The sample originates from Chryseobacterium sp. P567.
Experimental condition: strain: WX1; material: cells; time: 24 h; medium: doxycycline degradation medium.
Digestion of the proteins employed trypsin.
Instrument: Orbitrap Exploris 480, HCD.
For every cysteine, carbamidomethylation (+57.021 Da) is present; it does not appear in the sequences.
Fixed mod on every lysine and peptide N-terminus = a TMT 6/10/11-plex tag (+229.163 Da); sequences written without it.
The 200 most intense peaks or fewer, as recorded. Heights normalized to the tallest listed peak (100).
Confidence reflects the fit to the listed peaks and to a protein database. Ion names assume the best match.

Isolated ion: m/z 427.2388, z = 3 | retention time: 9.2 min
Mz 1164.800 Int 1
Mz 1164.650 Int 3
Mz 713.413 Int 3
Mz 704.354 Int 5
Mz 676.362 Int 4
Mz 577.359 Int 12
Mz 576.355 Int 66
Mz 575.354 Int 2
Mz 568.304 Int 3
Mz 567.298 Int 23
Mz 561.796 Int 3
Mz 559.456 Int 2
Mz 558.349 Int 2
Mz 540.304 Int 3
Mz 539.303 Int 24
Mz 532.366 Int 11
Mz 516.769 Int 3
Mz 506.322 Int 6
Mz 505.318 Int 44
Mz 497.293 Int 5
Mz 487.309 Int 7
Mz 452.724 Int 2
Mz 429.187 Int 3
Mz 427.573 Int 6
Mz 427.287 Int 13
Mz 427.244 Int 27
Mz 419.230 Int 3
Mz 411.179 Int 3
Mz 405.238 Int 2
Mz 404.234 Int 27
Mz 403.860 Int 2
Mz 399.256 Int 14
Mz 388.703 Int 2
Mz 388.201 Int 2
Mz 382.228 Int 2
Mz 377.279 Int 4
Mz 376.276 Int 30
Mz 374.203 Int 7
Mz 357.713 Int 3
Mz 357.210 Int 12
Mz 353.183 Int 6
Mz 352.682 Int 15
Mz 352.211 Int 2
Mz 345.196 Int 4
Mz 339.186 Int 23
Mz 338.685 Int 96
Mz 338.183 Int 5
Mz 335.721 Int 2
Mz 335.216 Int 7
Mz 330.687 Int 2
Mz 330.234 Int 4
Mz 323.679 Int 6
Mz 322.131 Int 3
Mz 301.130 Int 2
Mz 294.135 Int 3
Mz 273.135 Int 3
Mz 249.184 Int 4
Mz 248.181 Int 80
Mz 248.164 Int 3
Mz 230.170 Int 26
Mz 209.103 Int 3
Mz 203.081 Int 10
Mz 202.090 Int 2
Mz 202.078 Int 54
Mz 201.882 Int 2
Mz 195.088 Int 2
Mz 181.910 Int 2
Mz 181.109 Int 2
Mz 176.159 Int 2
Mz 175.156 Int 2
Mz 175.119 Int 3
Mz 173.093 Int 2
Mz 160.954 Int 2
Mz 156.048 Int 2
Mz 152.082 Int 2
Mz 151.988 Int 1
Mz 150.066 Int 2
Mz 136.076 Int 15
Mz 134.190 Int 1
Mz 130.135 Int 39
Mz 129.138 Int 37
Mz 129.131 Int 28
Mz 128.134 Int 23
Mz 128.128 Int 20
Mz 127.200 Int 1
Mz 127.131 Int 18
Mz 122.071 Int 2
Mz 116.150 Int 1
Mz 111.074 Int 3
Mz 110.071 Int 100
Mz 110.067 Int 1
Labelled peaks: Imm-H (110.071) | Imm-H 13C (111.074) | reporter (127.131) | reporter (128.128) | reporter (128.134) | reporter (129.131) | reporter (129.138) | reporter (130.135) | Imm-Y (136.076) | int(HA-CO) (181.109) | int(HA) (209.103) | tag ion (230.170) | int(YH-CO) (273.135) | int(YH) (301.130) | b4++ (352.682) | b4++ 13C (353.183) | y4++ (357.210) | y4++ 13C (357.713) | y1 (376.276) | y1 13C (377.279) | b5++ (388.201) | b2 (404.234) | b2 13C (405.238) | b6++ (452.724) | y2-H2O (487.309) | y2 (505.318) | y2 13C (506.322) | a3 (539.303) | a3 13C (540.304) | y3-H2O (558.349) | b3 (567.298) | b3 13C (568.304) | y3 (576.355) | y3 13C (577.359) | a4 (676.362) | b4 (704.354) | y4 (713.413)
Likeliest peptide: SSYHAEK - high, 98%
PTMs: only the fixed ones
Monoisotopic mass: 1278.6974 Da
Bond coverage: 5 of 6
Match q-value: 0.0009
Precursor neutral mass: 1278.695 Da